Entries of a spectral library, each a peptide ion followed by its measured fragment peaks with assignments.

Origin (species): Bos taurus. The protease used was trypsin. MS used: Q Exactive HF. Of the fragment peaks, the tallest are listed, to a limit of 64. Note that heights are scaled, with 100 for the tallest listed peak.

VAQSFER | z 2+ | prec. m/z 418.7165
60.0449	5	imm(S)
60.0562	12	?
70.0655	17	?
72.0813	100	imm(V)
74.0604	12	?
84.0449	16	imm(E-H2O)
84.0811	16	?
85.5102	3	?
86.0969	55	?
100.0761	5	?
101.0712	25	imm(Q)
102.0552	10	imm(E)
104.0532	7	?
104.5649	3	?
110.0712	5	?
112.0867	4	imm(R-NH3)
120.0812	9	imm(F)
129.1025	12	?
130.0865	6	?
130.9624	3	?
136.0753	5	?
143.1178	43	a2
147.1127	11	?
158.0927	4	y1-NH3
167.0805	4	?
169.1355	3	?
171.0771	4	?
171.1125	28	b2
173.0918	4	?
175.1192	31	y1
195.0746	3	?
199.1807	12	?
200.1031	5	internal AQ
212.9770	10	?
214.0536	3	?
226.1181	4	?
228.1812	4	?
229.1293	6	?
231.1124	5	?
244.1651	4	?
304.1603	5	y2
324.6581	22	y5-H2O++
361.1846	4	?
370.7069	11	?
374.2105	4	?
400.2267	4	?
401.2205	6	?
451.2299	6	y3
538.2626	28	y4
545.2867	6	?
573.3080	4	?
609.2834	9	?
649.3021	7	y5-NH3
664.0718	4	?
666.3239	24	y5
737.3525	14	y6
Assignment confidence: 99%

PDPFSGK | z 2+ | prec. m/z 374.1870
59.4748	2	?
59.4777	1	?
70.0609	1	?
70.0656	100	imm(P)
72.0813	2	?
74.0606	1	?
84.0811	6	imm(K-NH3)
86.0969	9	?
102.0559	1	?
110.0714	1	?
120.0806	9	imm(F)
129.1024	9	y1-H2O
130.0861	5	y1-NH3
141.1021	4	?
147.1125	9	y1
167.0804	1	?
185.0920	41	a2
186.1233	3	y2-H2O
200.1393	2	?
204.1341	5	y2
213.0638	2	?
213.0869	36	b2
217.1332	6	internal PF-CO
228.1343	2	?
233.1641	3	?
245.1286	5	internal PF
260.1973	2	?
268.1470	13	y5++
273.1545	3	y3-H2O
291.1664	21	y3
303.5750	1	?
310.1404	1	b3
332.1614	6	internal PFS
357.2141	1	?
360.1570	1	internal DPF
389.1826	3	internal PFSG
407.1918	3	?
438.2336	8	y4
447.1902	1	internal DPFS
487.3236	1	?
517.2774	4	y5-H2O
535.2875	50	y5
582.6896	1	?
650.3126	8	y6
701.0715	1	?
Assignment confidence: 99%

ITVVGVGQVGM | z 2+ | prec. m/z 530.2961
74.0603	6	imm(T)
75.0555	6	?
84.0445	17	imm(Q-NH3)
84.0807	14	?
86.0966	100	imm(L/I)
101.0704	13	imm(Q)
102.0549	7	?
104.0526	16	imm(M)
110.0711	7	?
113.0704	12	?
120.0807	34	?
129.1022	23	internal VG-CO
136.0752	21	?
143.1170	6	?
147.1121	8	?
150.0579	57	y1
157.0967	16	internal VG
157.1334	29	?
159.0755	14	?
159.0914	14	?
161.0739	15	?
171.1499	6	?
173.1280	5	internal TV-CO
175.1181	17	?
183.1119	5	internal TV-H2O
183.1486	9	?
185.1282	8	?
186.0870	52	internal GQ
187.1429	17	a2
197.1279	20	b2-H2O
199.1785	6	?
201.1236	7	internal TV
207.0792	54	y2
211.1434	8	?
212.9605	23	?
215.1384	16	b2
217.1322	5	?
226.1178	5	?
240.1338	7	?
256.1643	13	internal VVG
285.1554	28	internal VGQ
296.1953	28	b3-H2O
298.3051	5	?
306.1482	37	y3
314.2055	10	b3
339.2030	20	?
342.1761	14	internal GVGQ
353.2169	10	?
357.2103	9	internal TVVG
396.2209	6	?
413.2712	6	b4
438.2682	17	?
441.2426	13	?
452.2849	17	b5-H2O
456.2753	5	?
470.2950	7	b5
540.3093	7	?
551.3587	9	b6-H2O
569.3644	10	b6
602.3182	8	?
628.8137	8	?
702.3465	10	?
702.8474	11	?
754.4426	6	b8
Assignment confidence: 99%

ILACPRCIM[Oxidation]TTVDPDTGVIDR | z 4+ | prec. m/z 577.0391
159.0766	21	?
171.1128	16	?
173.0919	23	?
173.1276	29	?
175.1195	98	y1
181.0968	15	?
185.0913	27	?
185.1284	22	?
185.1648	23	?
187.1088	13	?
199.1808	71	a2
201.1233	21	?
203.1211	36	?
213.0865	56	?
215.1379	14	?
227.1750	33	b2
231.1165	32	?
246.1563	18	?
249.1592	56	?
253.1109	17	?
272.1708	38	?
277.1541	20	?
284.1620	20	?
290.1446	15	y2
293.5847	16	?
294.1803	26	?
296.1238	33	?
303.5728	27	?
349.3625	16	?
354.4883	15	?
403.2282	87	y3
427.7191	26	y8-H2O++
432.7411	20	?
436.7281	29	y8++
456.6854	40	?
460.2853	23	?
502.2986	35	y4
513.2284	15	?
540.7796	18	?
541.2790	28	?
546.2731	18	?
559.3173	100	y5
565.3417	19	?
567.7938	46	?
601.2930	17	b11-H2O++
610.2996	16	b11++
660.3700	72	y6
682.3350	28	?
705.3156	22	?
717.3423	28	b13++
726.8734	19	?
727.3757	20	?
757.3787	25	b7
775.3870	22	y7
780.4373	35	?
854.4334	41	y8-H2O
878.3346	21	?
922.5065	36	?
1207.5184	46	?
Assignment confidence: 98%